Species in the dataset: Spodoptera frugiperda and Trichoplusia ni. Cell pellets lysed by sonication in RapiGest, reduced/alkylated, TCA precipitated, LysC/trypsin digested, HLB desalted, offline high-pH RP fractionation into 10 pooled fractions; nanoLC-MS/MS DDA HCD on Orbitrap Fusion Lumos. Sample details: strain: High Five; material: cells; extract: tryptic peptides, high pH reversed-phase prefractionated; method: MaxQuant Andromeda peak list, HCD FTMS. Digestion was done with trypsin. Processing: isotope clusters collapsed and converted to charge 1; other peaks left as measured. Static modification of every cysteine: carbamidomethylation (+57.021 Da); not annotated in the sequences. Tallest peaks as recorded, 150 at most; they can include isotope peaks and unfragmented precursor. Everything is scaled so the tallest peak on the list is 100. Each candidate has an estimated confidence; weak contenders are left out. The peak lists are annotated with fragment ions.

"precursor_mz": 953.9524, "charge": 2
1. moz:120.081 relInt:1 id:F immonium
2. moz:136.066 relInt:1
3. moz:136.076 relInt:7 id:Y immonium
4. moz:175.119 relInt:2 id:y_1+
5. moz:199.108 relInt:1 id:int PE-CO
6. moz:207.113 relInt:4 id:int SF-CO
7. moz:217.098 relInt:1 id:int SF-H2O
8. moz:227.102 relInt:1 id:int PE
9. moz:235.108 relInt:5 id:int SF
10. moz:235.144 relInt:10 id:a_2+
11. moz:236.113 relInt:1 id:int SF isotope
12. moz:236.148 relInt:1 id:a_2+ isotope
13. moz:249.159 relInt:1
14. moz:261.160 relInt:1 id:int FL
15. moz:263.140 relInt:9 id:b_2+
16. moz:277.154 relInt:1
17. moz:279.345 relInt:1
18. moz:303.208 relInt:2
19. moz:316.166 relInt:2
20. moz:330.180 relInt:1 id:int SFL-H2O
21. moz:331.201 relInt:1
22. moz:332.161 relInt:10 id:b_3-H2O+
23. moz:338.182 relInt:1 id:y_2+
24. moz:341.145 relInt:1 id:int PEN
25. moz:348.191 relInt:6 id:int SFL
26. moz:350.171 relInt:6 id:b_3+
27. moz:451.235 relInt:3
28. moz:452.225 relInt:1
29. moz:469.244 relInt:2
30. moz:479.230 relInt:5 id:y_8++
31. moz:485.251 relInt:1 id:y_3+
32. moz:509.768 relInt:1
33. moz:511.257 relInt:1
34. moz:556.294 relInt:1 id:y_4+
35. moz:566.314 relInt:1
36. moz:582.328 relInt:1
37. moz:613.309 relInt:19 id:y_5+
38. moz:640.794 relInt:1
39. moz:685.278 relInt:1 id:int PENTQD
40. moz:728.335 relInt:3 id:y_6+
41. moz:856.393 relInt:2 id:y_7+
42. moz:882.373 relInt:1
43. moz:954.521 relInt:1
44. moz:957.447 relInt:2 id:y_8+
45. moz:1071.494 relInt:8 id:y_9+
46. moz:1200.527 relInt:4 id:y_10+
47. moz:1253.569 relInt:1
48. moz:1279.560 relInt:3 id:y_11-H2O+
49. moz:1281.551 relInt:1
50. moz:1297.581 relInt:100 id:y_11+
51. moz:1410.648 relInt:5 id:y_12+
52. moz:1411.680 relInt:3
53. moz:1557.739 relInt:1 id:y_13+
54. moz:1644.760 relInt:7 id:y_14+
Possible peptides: {"YVSFLPENTQDGAFYR": "99%"}
Molecular formula: C88H123N21O27
Calculated monoisotopic mass: 1905.8897 Da
Matched intensity: 91%
Cleavages seen: 14 of 15
Protein: Serine/threonine-protein kinase TOR (LOC113507625, A0A7E5X1F0)
Position in protein: 1490-1505